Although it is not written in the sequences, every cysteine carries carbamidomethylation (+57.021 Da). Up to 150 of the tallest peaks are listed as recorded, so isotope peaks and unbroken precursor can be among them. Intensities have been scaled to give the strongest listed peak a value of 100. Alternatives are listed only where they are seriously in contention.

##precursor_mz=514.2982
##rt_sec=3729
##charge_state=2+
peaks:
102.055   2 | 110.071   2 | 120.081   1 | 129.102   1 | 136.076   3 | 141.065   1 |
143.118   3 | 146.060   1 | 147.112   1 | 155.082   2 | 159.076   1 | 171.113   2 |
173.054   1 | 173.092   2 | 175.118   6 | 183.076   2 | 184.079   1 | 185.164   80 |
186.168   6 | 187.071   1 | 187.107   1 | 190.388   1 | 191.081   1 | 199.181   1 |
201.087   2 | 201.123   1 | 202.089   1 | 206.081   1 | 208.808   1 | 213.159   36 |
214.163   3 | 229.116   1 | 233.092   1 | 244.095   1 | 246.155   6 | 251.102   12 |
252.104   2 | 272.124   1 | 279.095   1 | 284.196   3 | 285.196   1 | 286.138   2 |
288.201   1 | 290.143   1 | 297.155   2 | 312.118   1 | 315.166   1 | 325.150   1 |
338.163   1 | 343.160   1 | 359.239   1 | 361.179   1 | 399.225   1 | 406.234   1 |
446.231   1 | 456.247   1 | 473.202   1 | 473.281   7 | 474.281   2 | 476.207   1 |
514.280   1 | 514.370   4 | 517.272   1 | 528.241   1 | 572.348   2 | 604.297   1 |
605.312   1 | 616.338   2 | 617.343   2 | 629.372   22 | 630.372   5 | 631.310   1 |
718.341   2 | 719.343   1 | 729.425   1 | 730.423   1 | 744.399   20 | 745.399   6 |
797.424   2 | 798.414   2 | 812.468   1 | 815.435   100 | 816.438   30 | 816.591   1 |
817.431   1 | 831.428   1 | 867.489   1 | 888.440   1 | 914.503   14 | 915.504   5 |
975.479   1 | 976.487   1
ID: IVADGVNALR (confident, 99%)
Formula: C44H78N14O14 | Calculated mass: 1026.5822 Da | Mass error: -0.3 ppm | Matched intensity: 81% | Backbone bonds with an ion: 9 of 9 | Measured neutral mass: 1026.582 Da | Order taken from the database: none
What each peak is:
mz,ion
815.44,y8
185.16,a2
213.16,b2
816.44,y8 M+1
629.37,y6
744.40,y7
914.50,y9
473.28,y4
186.17,a2 M+1
175.12,y1
745.40,y7 M+1
915.50,y9 M+1
630.37,y6 M+1
143.12,internal-VA-CO
214.16,b2 M+1
284.20,b3
171.11,internal-VA
798.41,y8-NH3
797.42,y8-H2O
474.28,y4 M+1
572.35,y5
286.14,internal-VAD
343.16,internal-VADG
187.07,internal-AD
159.08,internal-AD-CO
359.24,y3
288.20,y2
272.12,internal-DGV
399.23,b4
456.25,b5
173.05,internal-DG
Apparently also in the isolation window: DYGDLSGLNKDDAR (3+, m/z 513.57): y2 246.16, b2 279.10, y3 361.18, y4 476.21, y7 831.43, y9 975.48

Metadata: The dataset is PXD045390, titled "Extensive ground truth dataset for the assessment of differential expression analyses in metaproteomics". The proteins were cleaved with trypsin. Instrument: Orbitrap Exploris 480, HCD.